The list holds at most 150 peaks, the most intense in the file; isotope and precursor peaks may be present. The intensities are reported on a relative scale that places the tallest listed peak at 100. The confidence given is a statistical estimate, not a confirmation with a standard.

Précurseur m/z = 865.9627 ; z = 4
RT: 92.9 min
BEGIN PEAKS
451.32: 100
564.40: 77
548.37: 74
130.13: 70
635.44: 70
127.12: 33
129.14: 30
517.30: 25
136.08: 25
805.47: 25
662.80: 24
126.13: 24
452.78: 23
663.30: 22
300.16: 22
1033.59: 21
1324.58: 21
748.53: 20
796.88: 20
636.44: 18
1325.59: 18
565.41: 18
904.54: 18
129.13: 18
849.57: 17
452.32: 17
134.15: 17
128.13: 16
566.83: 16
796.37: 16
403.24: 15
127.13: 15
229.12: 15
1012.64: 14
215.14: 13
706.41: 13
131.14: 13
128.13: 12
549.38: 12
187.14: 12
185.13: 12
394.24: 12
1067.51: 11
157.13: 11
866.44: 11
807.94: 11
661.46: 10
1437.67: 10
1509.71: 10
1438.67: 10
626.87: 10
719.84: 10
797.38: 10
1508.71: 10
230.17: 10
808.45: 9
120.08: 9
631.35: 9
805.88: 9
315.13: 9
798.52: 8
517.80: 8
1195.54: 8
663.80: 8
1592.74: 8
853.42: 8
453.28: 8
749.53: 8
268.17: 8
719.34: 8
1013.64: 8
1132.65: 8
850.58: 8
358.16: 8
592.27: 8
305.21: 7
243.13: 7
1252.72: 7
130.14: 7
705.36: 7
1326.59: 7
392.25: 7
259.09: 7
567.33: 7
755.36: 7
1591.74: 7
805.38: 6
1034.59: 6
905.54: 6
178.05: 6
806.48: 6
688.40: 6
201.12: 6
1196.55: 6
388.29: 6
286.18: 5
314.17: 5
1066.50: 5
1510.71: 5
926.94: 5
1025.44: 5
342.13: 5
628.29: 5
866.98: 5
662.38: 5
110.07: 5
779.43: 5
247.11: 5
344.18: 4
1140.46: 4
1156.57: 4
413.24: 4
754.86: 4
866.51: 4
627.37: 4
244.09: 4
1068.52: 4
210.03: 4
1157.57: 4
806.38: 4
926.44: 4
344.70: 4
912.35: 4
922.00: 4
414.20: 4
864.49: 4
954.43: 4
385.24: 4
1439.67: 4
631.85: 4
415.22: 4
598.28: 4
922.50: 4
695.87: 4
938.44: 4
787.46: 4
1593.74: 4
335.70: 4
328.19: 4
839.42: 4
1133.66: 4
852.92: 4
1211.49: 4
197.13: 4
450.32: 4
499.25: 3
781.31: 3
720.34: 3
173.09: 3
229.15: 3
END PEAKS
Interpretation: LADLMEQHQEELATIEALDAGAVYTLALK(tmtpro) (firm)
Modifications: a TMTpro tag on K29; Elemental formula: C147[13C]7H251N35[15N]2O50S; Intensity explained: 68%; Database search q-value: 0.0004; Protein match: Cytosolic 10-formyltetrahydrofolate dehydrogenase (Aldh1l1, Q8R0Y6); Observed mass: 3459.822 Da; Order not fixed by the main ion series: L1-A2, M5-H8, I15-E16, A17-V23
Fragment annotation: [(110.07, "imm(H)"), (126.13, "reporter"), (127.12, "reporter"), (127.13, "reporter"), (128.13, "reporter"), (128.13, "reporter"), (129.13, "reporter"), (129.14, "reporter"), (130.13, "reporter"), (130.14, "reporter"), (131.14, "reporter"), (134.15, "reporter"), (136.08, "imm(Y)"), (157.13, "a2"), (173.09, "internal-AT"), (185.13, "b2"), (187.14, "internal-TI-CO"), (197.13, "internal-TI-H2O"), (201.12, "internal-DL-CO"), (215.14, "internal-TI"), (229.12, "internal-DL"), (243.13, "internal-EL"), (244.09, "internal-DAG"), (259.09, "internal-EE"), (268.17, "internal-LAT-H2O"), (286.18, "internal-LAT"), (300.16, "b3"), (305.21, "intact tag"), (314.17, "internal-ELA"), (315.13, "internal-DAGA"), (344.18, "internal-TIE"), (385.24, "a4"), (413.24, "b4"), (415.22, "internal-ELAT"), (451.32, "y1"), (452.32, "y1 isotope"), (564.40, "y2"), (565.41, "y2 isotope"), (598.28, "b10²⁺"), (635.44, "y3"), (636.44, "y3 isotope"), (662.80, "b11²⁺"), (663.30, "b11²⁺ isotope"), (663.80, "b11²⁺ 2nd isotope"), (719.34, "b12²⁺"), (719.84, "b12²⁺ isotope"), (720.34, "b12²⁺ 2nd isotope"), (748.53, "y4"), (749.53, "y4 isotope"), (754.86, "b13²⁺"), (755.36, "b13²⁺ isotope"), (796.37, "b14-H2O²⁺"), (796.88, "b14-H2O²⁺ isotope"), (797.38, "b14-H2O²⁺ 2nd isotope"), (805.38, "b14²⁺"), (805.47, "y13²⁺"), (805.88, "b14²⁺ isotope"), (806.38, "b14²⁺ 2nd isotope"), (849.57, "y5"), (850.58, "y5 isotope"), (852.92, "b15-H2O²⁺"), (926.44, "b16²⁺"), (926.94, "b16²⁺ isotope"), (938.44, "b8"), (1012.64, "y6"), (1013.64, "y6 isotope"), (1066.50, "b9"), (1067.51, "b19-NH3²⁺"), (1195.54, "b10"), (1196.55, "b10 isotope"), (1324.58, "b11"), (1325.59, "b11 isotope"), (1326.59, "b11 2nd isotope"), (1437.67, "b12"), (1438.67, "b12 isotope"), (1439.67, "b12 2nd isotope"), (1508.71, "b13"), (1509.71, "b13 isotope"), (1510.71, "b13 2nd isotope"), (1591.74, "b14-H2O"), (1592.74, "b14-H2O isotope"), (1593.74, "b14-H2O 2nd isotope")]

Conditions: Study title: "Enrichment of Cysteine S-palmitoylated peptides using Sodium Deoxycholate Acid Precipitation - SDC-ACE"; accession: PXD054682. Organisms in this study: Acyrthosiphon pisum and Mus musculus. Experimental condition: material: tissue membrane protein fraction (pooled TMT mix of six tissues); tmt channels: kidney, heart, brain, liver, brown adipose tissue, white adipose tissue (2 replicates each), tissue mixture; extract: SDC-ACE enriched de-palmitoylated peptides; method: TMTpro labelling, high pH RP fractionation, Orbitrap Exploris 480, HCD; fraction: high pH fraction 05. The peptides come from proteins digested with trypsin. The technique used to fragment the peptides was HCD.